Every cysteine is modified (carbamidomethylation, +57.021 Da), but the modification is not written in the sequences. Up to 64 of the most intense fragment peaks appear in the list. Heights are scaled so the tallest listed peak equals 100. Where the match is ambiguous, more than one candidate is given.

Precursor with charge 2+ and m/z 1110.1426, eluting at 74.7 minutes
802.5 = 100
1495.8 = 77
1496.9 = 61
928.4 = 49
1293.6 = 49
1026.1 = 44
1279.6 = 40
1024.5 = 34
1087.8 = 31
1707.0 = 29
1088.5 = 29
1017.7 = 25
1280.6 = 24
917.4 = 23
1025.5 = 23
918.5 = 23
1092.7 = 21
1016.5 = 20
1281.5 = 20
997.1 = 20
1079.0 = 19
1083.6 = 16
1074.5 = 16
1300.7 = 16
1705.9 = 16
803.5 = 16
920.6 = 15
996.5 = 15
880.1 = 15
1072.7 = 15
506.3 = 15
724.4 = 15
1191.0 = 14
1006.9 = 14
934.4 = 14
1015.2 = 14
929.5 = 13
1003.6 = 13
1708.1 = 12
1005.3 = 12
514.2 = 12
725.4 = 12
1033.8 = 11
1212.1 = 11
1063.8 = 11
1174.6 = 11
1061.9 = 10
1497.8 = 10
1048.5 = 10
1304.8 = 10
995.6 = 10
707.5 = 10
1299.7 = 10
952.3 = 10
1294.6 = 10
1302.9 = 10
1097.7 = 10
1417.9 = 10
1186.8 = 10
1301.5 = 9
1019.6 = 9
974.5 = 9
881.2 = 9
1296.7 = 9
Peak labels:
  802.5 y8
  1495.8 y15
  1496.9 y15 M+1
  1087.8 y11
  917.4 y9
  1016.5 y10
  997.1 y20^2
  1705.9 y17
  920.6 b9
  506.3 y4
  724.4 b7
  514.2 b5
  1033.8 b10
  1299.7 y13
  1302.9 b13
  1417.9 b14
  1186.8 y12
Proposed peptides:
1. ILEASPIPVLVAVDPAGAPYAR 90%
Elemental formula: C103H167N25O29; Mass error: +15.5 ppm; Intensity explained: 36%; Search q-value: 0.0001; Residues whose order the peaks leave open: E3-S5, P6-I7, P8-V9, P15-A18, P19-R22

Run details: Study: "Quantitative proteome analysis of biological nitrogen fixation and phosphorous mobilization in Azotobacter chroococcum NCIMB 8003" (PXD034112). Recorded for this sample: organism: Azotobacter chroococcum; strain: NCIMB 8003; material: cells. Protease for the digest: trypsin. Run on Orbitrap Fusion, fragmented with CID. MS2 resolution: low (0.5 m/z tolerance).